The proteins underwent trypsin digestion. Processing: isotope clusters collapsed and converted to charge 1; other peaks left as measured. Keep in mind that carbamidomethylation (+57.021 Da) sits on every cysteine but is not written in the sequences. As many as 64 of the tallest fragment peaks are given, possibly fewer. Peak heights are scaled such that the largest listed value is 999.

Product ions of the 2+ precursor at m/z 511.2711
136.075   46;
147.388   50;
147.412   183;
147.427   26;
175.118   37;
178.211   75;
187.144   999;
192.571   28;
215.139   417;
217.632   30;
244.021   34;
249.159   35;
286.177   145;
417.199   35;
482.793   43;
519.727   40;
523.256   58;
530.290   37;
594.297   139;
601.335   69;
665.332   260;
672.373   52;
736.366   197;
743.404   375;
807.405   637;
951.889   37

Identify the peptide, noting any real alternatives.
1. TLAAAASM[Oxidation]AAK | 99%

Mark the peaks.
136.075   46 ?;
147.388   50 ?;
147.412   183 ?;
147.427   26 ?;
175.118   37 ?;
178.211   75 ?;
187.144   999 a2+;
192.571   28 ?;
215.139   417 b2+;
217.632   30 ?;
244.021   34 ?;
249.159   35 ?;
286.177   145 b3+;
417.199   35 ?;
482.793   43 ?;
519.727   40 ?;
523.256   58 y5+;
530.290   37 ?;
594.297   139 y6+;
601.335   69 y7-CH4SO+;
665.332   260 y7+;
672.373   52 y8-CH4SO+;
736.366   197 y8+;
743.404   375 y9-CH4SO+;
807.405   637 y9+;
951.889   37 ?

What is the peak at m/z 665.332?
The ion y7+ gives the peak at m/z 665.332; it corresponds to the last 7 residues (AASMAAK), charge 1+.